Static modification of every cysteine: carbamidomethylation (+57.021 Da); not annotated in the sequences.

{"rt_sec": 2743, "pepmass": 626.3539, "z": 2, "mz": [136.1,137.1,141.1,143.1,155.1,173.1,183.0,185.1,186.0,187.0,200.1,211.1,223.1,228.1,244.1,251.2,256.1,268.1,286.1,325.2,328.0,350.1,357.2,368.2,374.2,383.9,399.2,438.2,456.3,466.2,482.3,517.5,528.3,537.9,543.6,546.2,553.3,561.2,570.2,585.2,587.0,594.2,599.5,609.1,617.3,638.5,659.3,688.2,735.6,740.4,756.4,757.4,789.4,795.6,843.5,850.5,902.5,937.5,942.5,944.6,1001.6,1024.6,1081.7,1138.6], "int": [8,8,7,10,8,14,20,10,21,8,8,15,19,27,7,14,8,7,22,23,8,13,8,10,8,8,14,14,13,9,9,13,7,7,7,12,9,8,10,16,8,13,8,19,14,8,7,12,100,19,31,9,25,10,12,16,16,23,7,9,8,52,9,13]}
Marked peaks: 155.1 -> y1, 268.1 -> y2, 325.2 -> y3, 438.2 -> y4, 638.5 -> y6, 735.6 -> y7, 368.2 -> y7^2+, 850.5 -> y8, 937.5 -> y9, 1024.6 -> y10, 1138.6 -> y11, 228.1 -> b2, 251.2 -> y2-17, 211.1 -> b2-17, 200.1 -> a2, 374.2 -> a4, 617.3 -> parent-18^2+
Peptide: LNSSDPSLIGLK[+8.0142], probability 0.99
Molecular formula: C48[13C]6H94N12[15N]2O19
Theoretical neutral mass: 1250.6962 Da
Precursor mass error: -2.3 ppm
Matched intensity: 39%
Bonds covered: 10 of 11
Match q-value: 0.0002
Protein match: Probable ATP-dependent RNA helicase DDX20 (DDX20, Q9UHI6)
Precursor neutral mass: 1250.693 Da
Stretches of unproven order: S7-L8

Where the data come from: The sample was taken from Homo sapiens. Recorded for this sample: strain: HEK293 Flp-In T-REx; material: whole cell lysate; medium: SILAC DMEM high glucose with 10% dialyzed FBS; time: 72 h after siRNA transfection; silac mix: TRABD siRNA versus non-targeting siRNA. Enzymatic digestion was performed using trypsin. Mass spectrometer Orbitrap Ascend, fragmentation HCD. Low-resolution MS/MS; allow 0.5 m/z on fragment masses.